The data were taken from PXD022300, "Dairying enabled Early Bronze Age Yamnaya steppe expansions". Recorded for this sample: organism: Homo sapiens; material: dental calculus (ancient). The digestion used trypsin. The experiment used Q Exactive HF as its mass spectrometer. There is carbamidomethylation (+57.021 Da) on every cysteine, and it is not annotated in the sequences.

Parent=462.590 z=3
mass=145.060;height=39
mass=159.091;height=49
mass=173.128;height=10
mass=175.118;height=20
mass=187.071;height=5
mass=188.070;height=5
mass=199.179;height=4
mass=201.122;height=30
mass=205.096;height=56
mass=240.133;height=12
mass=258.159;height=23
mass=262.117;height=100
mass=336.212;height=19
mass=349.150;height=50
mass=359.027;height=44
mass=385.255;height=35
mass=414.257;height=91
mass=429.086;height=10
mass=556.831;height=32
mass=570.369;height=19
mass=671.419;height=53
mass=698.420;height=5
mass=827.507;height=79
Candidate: SGEWVGVTGKPIR (99%)
Matched intensity: 61% | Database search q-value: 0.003 | Observed mass: 1384.748 Da
Fragment annotation: 414.257: y8++; 827.507: y8; 671.419: y6; 159.091: imm. W; 145.060: b2; 385.255: y3; 556.831: y10++; 201.122: internal VT; 175.118: y1; 336.212: y6++; 570.369: y5; 173.128: internal VT-CO; 187.071: internal GE